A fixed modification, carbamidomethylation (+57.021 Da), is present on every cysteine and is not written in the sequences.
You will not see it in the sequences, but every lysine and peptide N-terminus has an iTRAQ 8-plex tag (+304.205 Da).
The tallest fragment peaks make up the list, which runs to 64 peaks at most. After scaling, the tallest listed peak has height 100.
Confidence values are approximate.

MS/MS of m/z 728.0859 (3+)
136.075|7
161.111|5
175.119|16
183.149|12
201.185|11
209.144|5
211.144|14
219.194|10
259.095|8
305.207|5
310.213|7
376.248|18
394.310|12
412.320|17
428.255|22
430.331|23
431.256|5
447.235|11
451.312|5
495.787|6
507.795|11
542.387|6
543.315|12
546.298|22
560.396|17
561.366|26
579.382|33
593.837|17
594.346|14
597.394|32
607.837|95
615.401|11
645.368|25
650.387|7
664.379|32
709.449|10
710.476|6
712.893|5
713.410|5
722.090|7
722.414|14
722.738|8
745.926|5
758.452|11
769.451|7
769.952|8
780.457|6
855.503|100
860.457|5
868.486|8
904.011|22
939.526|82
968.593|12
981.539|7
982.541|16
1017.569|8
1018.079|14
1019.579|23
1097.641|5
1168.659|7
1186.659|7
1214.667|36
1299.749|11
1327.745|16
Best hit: no peptide assigned

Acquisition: In terms of species, the sample is from Phaeodactylum tricornutum. The digest was prepared with trypsin. Data were collected on LTQ Orbitrap Velos.